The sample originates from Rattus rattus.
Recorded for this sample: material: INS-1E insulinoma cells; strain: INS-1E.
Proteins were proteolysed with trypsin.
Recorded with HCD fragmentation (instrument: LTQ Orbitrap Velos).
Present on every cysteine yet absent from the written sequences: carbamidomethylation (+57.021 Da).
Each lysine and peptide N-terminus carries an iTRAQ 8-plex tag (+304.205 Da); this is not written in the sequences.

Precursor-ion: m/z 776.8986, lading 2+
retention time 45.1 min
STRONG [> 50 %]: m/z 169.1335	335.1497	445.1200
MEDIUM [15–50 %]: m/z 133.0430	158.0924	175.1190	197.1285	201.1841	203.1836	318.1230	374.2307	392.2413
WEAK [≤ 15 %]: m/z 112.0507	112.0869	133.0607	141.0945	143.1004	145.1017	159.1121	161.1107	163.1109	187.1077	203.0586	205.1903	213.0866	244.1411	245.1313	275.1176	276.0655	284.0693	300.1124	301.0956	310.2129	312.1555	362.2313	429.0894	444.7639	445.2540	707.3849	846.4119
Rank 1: SVTDPVLSDCR 0.90
PTMs: only the fixed ones; Elemental formula: C57[13C]7H109N18[15N]O23S; Calculated monoisotopic mass: 1551.7870 Da; Explained intensity: 40%; Bond coverage: 4 of 10; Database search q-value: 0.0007; Protein: tRNA wybutosine-synthesizing protein 4 (Lcmt2, Q5XIA3); Protein positions: 502-512; Precursor neutral mass: 1551.783 Da
Peak identities: 112.0869 imm. R-17, 133.0430 imm. C(cam), 158.0924 y1-17, 175.1190 y1, 310.2129 int PVL, 312.1555 int DPV, 318.1230 y2-17, 335.1497 y2, 392.2413 b1, 707.3849 b4, 846.4119 y7